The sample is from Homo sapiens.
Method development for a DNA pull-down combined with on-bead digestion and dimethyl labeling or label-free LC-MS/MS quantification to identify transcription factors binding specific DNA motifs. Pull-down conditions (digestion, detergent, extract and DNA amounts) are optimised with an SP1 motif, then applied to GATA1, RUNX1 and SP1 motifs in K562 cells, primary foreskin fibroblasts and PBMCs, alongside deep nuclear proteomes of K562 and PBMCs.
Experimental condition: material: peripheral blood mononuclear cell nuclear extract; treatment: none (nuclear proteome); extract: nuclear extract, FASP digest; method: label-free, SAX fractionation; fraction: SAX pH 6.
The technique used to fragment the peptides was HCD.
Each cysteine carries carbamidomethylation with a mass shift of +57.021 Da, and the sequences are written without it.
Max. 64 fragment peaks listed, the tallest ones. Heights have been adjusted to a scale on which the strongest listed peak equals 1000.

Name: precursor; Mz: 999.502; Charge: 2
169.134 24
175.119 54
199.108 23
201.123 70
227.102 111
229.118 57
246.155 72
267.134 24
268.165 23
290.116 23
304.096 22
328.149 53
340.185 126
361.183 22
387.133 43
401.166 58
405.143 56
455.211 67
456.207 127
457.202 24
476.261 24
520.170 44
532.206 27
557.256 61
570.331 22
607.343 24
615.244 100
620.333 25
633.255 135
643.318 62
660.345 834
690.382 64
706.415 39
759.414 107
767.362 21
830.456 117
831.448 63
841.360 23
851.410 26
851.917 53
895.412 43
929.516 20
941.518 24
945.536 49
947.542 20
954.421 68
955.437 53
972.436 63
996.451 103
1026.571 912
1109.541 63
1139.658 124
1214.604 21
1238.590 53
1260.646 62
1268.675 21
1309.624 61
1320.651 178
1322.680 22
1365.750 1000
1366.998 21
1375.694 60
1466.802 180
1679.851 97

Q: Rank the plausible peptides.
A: DLN[Deamidated]GMTPELPVAVPSGPFR
Match probability: 0.99

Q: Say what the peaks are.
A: y1+ 175.119, internal TP 199.108, a2+ 201.123, internal PE 227.102, b2+ 229.118, internal PVA 268.165, internal GMT 290.116, internal N[Deamidated]GM 304.096, internal TPE 328.149, internal PEL 340.185, b4+ 401.166, internal N[Deamidated]GMT 405.143, y4+ 476.261, b5+ 532.206, y11++ 570.331, internal PELPVA 607.343, b6-H2O+ 615.244, b6+ 633.255, y6-NH3+ 643.318, y6+ 660.345, y7+ 759.414, y8+ 830.456, y9+ 929.516, b9-H2O+ 954.421, b9+ 972.436, y10+ 1026.571, y11+ 1139.658, b13-H2O+ 1320.651, y13+ 1365.750, y14+ 1466.802

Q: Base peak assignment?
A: m/z: 1365.750 | Ion: y13+ | Description: the last 13 residues (PELPVAVPSGPFR), charge 1+

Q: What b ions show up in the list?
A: b2, b4, b5, b6 and b9.

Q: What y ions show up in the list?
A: y1, y4, y6, y7, y8, y9, y10, y11, y13 and y14.